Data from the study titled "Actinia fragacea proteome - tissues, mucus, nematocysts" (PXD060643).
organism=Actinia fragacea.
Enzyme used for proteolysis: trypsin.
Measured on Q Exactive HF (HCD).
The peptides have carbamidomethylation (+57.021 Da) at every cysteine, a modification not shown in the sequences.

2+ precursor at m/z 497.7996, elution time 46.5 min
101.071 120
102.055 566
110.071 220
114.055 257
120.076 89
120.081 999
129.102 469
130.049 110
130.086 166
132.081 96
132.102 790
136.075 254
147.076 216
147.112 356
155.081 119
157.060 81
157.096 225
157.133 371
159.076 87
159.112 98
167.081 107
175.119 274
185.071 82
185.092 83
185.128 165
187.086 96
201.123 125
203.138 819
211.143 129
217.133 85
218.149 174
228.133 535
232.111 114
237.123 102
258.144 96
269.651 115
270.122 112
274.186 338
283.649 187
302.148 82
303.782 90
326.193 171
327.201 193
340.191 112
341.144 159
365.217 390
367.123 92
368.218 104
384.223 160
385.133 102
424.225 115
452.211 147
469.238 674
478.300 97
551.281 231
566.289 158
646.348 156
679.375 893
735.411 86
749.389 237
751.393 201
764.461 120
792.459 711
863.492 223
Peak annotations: 679.375 (b6); 203.138 (y2); 132.102 (y1); 792.459 (b7); 469.238 (b4); 102.055 (imm E); 551.281 (int PENPL); 863.492 (b8); 327.201 (a3); 283.649 (b5 2+); 185.128 (y2-H2O); 341.144 (int PEN); 566.289 (b5); 452.211 (b4-NH3); 764.461 (a7); 340.191 (b6 2+)
Candidates, best first:
- KPENPLIAI - almost certain
Mods: none
Calculated monoisotopic mass: 993.5859 Da
Precursor error: -1.2 ppm
Explained intensity: 41%
Cleavages seen: 5 of 8
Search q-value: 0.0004
Cleavage: one end was not made by the enzyme
Order taken from the database: K1-N4